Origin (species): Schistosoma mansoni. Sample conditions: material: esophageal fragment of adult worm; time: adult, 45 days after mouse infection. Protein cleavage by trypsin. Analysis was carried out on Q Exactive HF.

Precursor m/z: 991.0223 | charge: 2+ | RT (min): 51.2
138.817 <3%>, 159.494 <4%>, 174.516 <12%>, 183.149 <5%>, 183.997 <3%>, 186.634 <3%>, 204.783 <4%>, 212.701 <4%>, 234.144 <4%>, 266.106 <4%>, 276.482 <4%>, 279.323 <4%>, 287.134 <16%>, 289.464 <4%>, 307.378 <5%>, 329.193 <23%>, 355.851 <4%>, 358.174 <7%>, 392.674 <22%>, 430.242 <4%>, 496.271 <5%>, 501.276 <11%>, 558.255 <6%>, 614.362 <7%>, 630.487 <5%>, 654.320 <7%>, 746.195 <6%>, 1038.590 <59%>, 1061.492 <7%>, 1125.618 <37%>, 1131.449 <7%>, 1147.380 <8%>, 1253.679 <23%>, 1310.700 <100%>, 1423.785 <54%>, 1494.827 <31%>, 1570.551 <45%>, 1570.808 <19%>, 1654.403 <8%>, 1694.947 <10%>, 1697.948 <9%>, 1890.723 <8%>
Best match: TGQAEALGQSPEVVIATPGR
Match confidence: secure
Alternatives: none
Mods: none
Intensity explained: 62%
Order not fixed by the main ion series: T1-Q3, P11-V14, P18-R20
Matched peaks:
138.817 <3%> (unknown), 159.494 <4%> (unknown), 174.516 <12%> (unknown), 183.149 <5%> (unknown), 183.997 <3%> (unknown), 186.634 <3%> (unknown), 204.783 <4%> (unknown), 212.701 <4%> (unknown), 234.144 <4%> (unknown), 266.106 <4%> (unknown), 276.482 <4%> (unknown), 279.323 <4%> (unknown), 287.134 <16%> (b3), 289.464 <4%> (unknown), 307.378 <5%> (unknown), 329.193 <23%> (y3), 355.851 <4%> (unknown), 358.174 <7%> (b4), 392.674 <22%> (unknown), 430.242 <4%> (y4), 496.271 <5%> (unknown), 501.276 <11%> (y5), 558.255 <6%> (b6), 614.362 <7%> (y6), 630.487 <5%> (unknown), 654.320 <7%> (unknown), 746.195 <6%> (unknown), 1038.590 <59%> (y10), 1061.492 <7%> (unknown), 1125.618 <37%> (y11), 1131.449 <7%> (unknown), 1147.380 <8%> (unknown), 1253.679 <23%> (y12), 1310.700 <100%> (y13), 1423.785 <54%> (y14), 1494.827 <31%> (y15), 1570.551 <45%> (unknown), 1570.808 <19%> (unknown), 1654.403 <8%> (unknown), 1694.947 <10%> (unknown), 1697.948 <9%> (unknown), 1890.723 <8%> (unknown)